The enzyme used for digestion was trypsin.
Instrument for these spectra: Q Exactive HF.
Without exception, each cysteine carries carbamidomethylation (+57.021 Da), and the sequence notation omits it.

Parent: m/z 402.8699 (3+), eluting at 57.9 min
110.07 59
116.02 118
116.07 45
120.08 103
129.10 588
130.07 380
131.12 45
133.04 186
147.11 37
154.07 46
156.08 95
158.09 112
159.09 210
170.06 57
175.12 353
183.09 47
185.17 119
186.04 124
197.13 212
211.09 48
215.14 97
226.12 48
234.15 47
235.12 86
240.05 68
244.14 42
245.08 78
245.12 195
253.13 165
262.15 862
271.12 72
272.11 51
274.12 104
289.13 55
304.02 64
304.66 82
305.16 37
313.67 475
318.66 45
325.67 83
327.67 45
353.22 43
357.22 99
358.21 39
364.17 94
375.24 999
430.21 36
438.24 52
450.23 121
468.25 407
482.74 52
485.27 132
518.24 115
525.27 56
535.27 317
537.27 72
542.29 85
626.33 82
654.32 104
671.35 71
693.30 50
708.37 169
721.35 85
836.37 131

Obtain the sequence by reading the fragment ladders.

With a charge of 3+, the precursor at m/z 402.8699 amounts to 1205.588 Da as a neutral molecule.

y series | from C-terminus | start H2O + H+ (19.018):
y1 175.12: +156.10 = R
y2 262.15: +87.03 = S
y3 375.24: +113.09 = L/I
y4 535.27: +160.03 = C(+57.02)
y5 721.35: +186.08 = W
y6 836.37: +115.02 = D
The last y ion falls 370.23 short of MH+, which corresponds to a gap (residues unknown)

Partial sequence: [gap 370.23]DWCLSR. L = Leu or Ile.

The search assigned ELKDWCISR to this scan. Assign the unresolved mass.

ELK accounts for the 370.23 gap (calc. 370.222).
Total: 1205.586 Da calculated, 1205.588 Da from the precursor.

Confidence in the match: 99%
Fragment matches:
133.04: C(cam) immonium
158.09: y1-NH3+
159.09: W immonium
175.12: y1+
215.14: a2+
235.12: b4-NH3++
245.12: y2-NH3+
262.15: y2+
274.12: int CI
327.67: b5-H2O++
353.22: b3-H2O+
357.22: y3-H2O+
358.21: y3-NH3+
375.24: y3+
430.21: int KDW
468.25: b4-H2O+
482.74: y7++
518.24: y4-NH3+
535.27: y4+
654.32: b5-H2O+
721.35: y5+
836.37: y6+